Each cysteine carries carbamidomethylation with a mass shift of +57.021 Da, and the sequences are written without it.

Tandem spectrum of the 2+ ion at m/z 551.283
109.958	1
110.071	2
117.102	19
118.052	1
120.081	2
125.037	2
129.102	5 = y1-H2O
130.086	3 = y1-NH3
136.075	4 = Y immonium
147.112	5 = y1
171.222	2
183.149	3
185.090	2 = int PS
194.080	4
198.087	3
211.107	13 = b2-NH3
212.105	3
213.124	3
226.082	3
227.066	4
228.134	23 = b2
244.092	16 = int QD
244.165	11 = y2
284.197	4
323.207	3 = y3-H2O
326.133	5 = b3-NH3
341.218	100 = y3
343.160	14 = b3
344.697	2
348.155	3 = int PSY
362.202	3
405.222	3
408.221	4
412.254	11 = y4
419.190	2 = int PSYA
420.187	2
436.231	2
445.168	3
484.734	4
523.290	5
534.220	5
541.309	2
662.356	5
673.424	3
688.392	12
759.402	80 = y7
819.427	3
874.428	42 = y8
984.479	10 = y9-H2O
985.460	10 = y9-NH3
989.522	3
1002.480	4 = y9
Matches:
1) VQDPSYAPPK | confident
Modified residues: none; Molecular formula: C50H76N12O16; Share of listed intensity explained: 76%; Backbone bonds with an ion: 7 of 9; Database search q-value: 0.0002; Measured neutral mass: 1100.551 Da; Order not shown by the fragments: P4-Y6

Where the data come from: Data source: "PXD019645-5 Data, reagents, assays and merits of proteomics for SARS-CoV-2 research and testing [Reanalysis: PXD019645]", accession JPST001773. Proteolysis: trypsin. Spectra were acquired on Orbitrap Fusion Lumos.